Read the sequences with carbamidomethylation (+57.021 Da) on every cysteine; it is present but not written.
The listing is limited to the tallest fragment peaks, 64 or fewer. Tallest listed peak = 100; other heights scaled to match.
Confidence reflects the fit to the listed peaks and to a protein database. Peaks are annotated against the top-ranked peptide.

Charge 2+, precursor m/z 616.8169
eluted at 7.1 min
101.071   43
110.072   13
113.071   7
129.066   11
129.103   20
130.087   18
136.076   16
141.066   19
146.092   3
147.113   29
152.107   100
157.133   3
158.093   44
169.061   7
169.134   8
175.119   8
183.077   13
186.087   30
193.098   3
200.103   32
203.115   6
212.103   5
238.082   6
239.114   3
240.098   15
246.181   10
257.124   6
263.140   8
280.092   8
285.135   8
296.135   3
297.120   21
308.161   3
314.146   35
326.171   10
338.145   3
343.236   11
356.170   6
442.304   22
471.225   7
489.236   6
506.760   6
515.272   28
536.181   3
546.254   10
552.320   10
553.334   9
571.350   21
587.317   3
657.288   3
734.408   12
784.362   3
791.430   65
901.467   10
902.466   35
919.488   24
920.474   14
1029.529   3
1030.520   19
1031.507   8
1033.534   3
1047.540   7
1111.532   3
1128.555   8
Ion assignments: y1 at 147.113; y2 at 246.181; y3 at 442.304; y4 at 571.350; y5 at 734.408; y6 at 791.430; y7 at 919.488; y8 at 1047.540; b2 at 186.087; b3 at 314.146; y1-H2O at 129.103; y1-NH3 at 130.087; y4-H2O at 553.334; y7-NH3 at 902.466; y8-H2O at 1029.529; y8-NH3 at 1030.520; y8-H2O(2+) at 515.272; b2-NH3 at 169.061; b3-H2O at 296.135; b3-NH3 at 297.120; a2 at 158.093; internal AQ at 200.103; internal QQ at 257.124; internal EK(cr)-H2O at 308.161; internal EK(cr) at 326.171; internal YEK(cr)-H2O at 471.225; internal YEK(cr) at 489.236; internal GYEK(cr) at 546.254; immonium Q at 101.071; immonium Y at 136.076
Proposed peptide: NAQQGYEK(cr)VK
Reliability: firm, 99%
Could also be: none
Molecular formula: C54H85N15O18
Monoisotopic mass: 1231.6197 Da
Error: -0.4 ppm
Bond coverage: 8 of 9
Protein: Glycine betaine-binding protein YehZ (yehZ, P33362)
Residues: 100-109
Precursor neutral mass: 1231.619 Da

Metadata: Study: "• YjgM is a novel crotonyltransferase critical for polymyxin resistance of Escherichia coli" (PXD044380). The sample material stems from Escherichia coli. Recorded for this sample: material: whole-cell protein; genotype: wild type; extract: crotonyl-lysine peptide enrichment. Digest: trypsin. Spectra were acquired by HCD fragmentation; the instrument was Q Exactive.